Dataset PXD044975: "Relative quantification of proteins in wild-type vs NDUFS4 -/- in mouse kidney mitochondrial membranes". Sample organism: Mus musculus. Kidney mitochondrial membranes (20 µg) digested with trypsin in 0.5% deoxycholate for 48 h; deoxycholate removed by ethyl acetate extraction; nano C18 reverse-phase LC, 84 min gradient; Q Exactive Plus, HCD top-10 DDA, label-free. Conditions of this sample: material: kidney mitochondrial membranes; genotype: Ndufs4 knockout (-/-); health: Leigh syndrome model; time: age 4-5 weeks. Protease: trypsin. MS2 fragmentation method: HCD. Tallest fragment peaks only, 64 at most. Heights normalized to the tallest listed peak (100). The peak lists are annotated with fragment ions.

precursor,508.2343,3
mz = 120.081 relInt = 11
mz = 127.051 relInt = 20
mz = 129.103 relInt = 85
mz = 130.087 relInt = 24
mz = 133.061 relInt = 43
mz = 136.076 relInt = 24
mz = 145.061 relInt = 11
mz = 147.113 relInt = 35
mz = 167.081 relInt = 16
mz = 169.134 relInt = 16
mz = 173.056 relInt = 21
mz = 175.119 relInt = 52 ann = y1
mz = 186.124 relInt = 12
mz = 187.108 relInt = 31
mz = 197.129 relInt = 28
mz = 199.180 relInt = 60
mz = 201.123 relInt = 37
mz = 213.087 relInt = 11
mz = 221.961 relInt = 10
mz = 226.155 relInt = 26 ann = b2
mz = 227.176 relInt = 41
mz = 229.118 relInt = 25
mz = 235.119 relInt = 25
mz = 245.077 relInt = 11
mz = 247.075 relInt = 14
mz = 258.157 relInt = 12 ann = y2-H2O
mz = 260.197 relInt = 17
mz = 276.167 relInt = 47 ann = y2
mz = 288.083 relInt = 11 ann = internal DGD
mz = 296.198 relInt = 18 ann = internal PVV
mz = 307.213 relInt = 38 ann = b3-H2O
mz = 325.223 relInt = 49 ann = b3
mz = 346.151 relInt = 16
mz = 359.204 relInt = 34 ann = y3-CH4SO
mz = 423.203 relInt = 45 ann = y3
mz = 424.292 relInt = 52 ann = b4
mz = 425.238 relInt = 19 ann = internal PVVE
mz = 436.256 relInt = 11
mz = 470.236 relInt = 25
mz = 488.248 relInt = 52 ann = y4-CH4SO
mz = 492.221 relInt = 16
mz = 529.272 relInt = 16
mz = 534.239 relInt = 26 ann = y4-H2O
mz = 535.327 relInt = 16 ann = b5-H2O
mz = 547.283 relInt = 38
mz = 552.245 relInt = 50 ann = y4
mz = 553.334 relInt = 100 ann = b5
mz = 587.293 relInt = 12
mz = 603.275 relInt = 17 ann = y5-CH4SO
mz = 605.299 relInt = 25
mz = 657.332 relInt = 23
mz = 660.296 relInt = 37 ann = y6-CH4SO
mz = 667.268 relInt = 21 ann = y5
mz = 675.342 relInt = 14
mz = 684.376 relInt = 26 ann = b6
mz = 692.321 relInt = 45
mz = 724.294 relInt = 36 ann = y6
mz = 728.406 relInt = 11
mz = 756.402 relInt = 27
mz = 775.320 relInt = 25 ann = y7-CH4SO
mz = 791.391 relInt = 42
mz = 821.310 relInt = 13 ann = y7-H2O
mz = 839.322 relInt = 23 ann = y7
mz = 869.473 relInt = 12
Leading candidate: KPVVEMDGDEM[+15.9949]TR (99%)
PTMs: oxidation on M11 | Elemental formula: C61H103N17O24S2 | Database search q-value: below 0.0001 | Protein: Isocitrate dehydrogenase [NADP], mitochondrial (Idh2, P54071) | Taxon: Mus musculus | Observed mass: 1521.681 Da | Specificity: one end was not made by the enzyme